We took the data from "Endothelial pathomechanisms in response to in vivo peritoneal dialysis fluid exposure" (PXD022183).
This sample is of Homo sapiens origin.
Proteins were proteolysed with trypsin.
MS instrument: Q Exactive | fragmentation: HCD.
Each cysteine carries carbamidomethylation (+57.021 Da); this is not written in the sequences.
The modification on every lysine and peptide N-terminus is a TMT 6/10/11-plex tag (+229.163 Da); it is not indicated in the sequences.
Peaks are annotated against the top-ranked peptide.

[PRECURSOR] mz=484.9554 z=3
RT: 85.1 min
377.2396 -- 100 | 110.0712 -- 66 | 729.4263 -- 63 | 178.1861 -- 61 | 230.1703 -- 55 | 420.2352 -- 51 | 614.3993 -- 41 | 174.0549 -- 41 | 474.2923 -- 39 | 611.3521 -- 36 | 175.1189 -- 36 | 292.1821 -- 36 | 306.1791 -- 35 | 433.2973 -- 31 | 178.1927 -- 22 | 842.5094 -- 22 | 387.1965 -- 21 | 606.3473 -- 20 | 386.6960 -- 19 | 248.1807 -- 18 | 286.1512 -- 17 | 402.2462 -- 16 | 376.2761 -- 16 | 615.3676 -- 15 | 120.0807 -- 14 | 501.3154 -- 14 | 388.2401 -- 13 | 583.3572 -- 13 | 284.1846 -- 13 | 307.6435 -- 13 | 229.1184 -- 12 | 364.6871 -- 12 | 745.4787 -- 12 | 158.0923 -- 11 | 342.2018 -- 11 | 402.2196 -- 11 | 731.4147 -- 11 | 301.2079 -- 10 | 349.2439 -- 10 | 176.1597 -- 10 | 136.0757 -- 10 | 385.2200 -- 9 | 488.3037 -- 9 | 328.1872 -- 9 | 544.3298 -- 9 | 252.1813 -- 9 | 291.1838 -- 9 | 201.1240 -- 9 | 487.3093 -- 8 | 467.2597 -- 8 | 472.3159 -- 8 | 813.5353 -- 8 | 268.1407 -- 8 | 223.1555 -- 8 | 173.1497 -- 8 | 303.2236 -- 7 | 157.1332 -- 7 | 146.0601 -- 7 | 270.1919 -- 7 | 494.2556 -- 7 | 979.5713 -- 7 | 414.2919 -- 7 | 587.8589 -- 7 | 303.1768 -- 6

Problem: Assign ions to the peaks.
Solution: 175.1189 -> y1, 303.1768 -> y2, 402.2462 -> y3, 501.3154 -> y4, 614.3993 -> y5, 729.4263 -> y6, 842.5094 -> y7, 979.5713 -> y8, 377.2396 -> b1, 474.2923 -> b2, 611.3521 -> b3, 306.1791 -> b3^2, 420.2352 -> b5^2, 158.0923 -> y1-17, 286.1512 -> y2-17, 385.2200 -> y3-17, 349.2439 -> a1, 583.3572 -> a3, 201.1240 -> int. ID-28, 229.1184 -> int. ID, 328.1872 -> int. DLV, 342.2018 -> int. IDL, 110.0712 -> H immonium, 120.0807 -> F immonium, 230.1703 -> tag ion

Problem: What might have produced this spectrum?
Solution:
  FPHIDLVVQR (prob. 0.99)

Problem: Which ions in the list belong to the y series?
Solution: y1, y2, y3, y4, y5, y6, y7 and y8.

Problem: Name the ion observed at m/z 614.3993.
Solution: m/z: 614.3993 | Ion: y5 | Description: the last 5 residues (LVVQR), charge 1+

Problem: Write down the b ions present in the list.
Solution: b1, b2, b3 and b5.